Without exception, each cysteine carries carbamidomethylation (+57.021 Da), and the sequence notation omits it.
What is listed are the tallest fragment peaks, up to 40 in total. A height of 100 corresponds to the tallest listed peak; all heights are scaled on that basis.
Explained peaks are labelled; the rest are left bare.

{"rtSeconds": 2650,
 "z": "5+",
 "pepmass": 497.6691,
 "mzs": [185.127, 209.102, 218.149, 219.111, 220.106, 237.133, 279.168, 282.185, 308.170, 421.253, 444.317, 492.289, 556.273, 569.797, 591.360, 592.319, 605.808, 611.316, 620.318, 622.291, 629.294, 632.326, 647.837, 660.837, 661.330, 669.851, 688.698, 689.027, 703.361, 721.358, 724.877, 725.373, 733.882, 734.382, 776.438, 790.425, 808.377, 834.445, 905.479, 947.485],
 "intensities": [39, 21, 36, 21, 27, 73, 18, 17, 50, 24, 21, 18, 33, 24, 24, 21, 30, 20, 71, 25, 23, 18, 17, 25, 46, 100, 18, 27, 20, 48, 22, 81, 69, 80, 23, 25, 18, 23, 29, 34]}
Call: no confident match

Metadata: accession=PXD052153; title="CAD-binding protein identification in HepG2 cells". Sample species: Homo sapiens. Sample details: strain: HepG2; material: cell lysate; genotype: stable expression of FLAG-tagged CAD; treatment: pull-down with bait FLAG-CAD; extract: anti-FLAG M2 affinity purification, on-bead tryptic digest. Digested with trypsin. Peptides were fragmented with HCD and the spectra were recorded on Q Exactive.